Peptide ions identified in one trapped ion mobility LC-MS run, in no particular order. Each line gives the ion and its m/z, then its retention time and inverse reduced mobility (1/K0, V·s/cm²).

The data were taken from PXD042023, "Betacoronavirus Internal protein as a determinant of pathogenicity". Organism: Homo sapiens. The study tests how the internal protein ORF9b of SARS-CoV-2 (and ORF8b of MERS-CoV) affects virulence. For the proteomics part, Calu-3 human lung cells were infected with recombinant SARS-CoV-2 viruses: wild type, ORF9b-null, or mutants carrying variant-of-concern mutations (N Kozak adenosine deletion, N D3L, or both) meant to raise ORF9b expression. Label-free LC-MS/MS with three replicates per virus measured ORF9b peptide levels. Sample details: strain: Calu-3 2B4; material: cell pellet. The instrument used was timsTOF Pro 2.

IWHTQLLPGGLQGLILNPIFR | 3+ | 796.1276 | 54.1 min | 0.958
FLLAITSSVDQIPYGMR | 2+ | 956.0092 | 50.4 min | 1.185
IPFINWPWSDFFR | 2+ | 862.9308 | 58.0 min | 1.110
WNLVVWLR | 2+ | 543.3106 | 49.6 min | 0.872
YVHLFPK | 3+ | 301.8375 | 22.1 min | 0.700
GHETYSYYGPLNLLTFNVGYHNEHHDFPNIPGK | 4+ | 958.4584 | 44.6 min | 1.111
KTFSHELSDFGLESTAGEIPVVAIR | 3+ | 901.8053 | 44.7 min | 1.050
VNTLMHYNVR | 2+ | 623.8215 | 21.2 min | 0.940
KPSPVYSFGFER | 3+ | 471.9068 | 30.7 min | 0.757
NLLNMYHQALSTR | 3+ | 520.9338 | 36.1 min | 0.867
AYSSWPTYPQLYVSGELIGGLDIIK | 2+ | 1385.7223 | 55.8 min | 1.424
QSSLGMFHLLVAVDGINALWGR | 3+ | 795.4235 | 55.0 min | 1.065
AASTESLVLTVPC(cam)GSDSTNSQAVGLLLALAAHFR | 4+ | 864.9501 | 56.8 min | 1.113
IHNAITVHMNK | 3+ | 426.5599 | 13.5 min | 0.761
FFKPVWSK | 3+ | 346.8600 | 28.5 min | 0.715
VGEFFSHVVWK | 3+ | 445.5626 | 39.0 min | 0.808
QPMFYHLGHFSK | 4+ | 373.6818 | 26.8 min | 0.737
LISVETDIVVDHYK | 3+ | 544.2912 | 37.3 min | 0.840
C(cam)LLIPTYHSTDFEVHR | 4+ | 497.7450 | 36.6 min | 0.831
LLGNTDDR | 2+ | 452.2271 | 13.1 min | 0.792
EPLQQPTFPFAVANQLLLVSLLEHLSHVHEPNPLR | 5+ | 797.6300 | 56.6 min | 0.993
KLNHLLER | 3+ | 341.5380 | 11.1 min | 0.722
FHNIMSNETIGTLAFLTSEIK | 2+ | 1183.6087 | 51.1 min | 1.306
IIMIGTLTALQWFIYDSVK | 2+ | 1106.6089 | 58.5 min | 1.371
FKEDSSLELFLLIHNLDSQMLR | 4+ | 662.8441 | 53.5 min | 0.903
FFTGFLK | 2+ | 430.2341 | 39.7 min | 0.784
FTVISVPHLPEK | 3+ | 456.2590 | 37.8 min | 0.807
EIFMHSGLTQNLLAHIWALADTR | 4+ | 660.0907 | 53.3 min | 0.884
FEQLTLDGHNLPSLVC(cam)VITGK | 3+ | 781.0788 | 50.4 min | 1.038
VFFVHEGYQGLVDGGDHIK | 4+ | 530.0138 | 36.4 min | 0.847
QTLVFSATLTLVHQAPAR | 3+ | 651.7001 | 42.5 min | 0.998
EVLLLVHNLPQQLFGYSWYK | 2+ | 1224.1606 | 52.8 min | 1.369
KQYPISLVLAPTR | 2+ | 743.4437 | 36.9 min | 1.046
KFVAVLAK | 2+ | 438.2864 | 18.6 min | 0.808
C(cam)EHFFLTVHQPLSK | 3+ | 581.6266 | 31.1 min | 0.861
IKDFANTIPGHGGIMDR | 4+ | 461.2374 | 29.2 min | 0.816
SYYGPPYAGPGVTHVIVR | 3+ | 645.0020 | 35.7 min | 0.865
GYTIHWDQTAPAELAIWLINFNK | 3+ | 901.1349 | 56.4 min | 1.128
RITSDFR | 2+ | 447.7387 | 11.0 min | 0.805
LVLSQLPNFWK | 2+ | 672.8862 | 48.4 min | 0.978
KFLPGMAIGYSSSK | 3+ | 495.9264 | 32.1 min | 0.837
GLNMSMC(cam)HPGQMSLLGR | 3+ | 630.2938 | 37.3 min | 0.859
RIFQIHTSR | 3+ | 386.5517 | 13.5 min | 0.735
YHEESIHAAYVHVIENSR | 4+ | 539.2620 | 25.4 min | 0.870
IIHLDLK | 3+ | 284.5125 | 22.5 min | 0.690
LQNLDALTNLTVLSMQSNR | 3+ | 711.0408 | 49.3 min | 0.985
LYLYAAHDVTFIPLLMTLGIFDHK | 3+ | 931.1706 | 57.4 min | 1.163
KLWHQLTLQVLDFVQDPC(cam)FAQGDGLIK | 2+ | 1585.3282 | 51.6 min | 1.504
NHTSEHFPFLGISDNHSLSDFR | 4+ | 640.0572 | 38.9 min | 0.939
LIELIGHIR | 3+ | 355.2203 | 34.5 min | 0.731
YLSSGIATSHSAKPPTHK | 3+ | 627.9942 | 13.5 min | 0.954
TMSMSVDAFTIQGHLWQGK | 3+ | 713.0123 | 44.2 min | 0.958
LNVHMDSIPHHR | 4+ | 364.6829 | 16.8 min | 0.736
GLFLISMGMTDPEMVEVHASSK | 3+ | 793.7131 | 48.7 min | 1.017
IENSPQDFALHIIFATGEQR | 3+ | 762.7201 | 49.0 min | 1.014
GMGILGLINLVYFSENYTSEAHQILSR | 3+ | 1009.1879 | 58.2 min | 1.059
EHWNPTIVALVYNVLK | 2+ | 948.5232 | 53.1 min | 1.166
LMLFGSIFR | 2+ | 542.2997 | 49.8 min | 0.892
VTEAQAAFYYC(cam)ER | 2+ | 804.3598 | 30.5 min | 1.043
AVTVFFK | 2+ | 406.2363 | 32.3 min | 0.750
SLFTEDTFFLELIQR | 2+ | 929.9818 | 56.5 min | 1.152
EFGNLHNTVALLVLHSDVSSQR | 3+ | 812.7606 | 42.9 min | 1.084
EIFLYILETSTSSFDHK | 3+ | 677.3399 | 51.6 min | 0.964
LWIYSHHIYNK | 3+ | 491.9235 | 24.5 min | 0.812
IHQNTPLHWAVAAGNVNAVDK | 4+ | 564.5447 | 31.3 min | 0.866
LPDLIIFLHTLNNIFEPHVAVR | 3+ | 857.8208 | 57.5 min | 1.071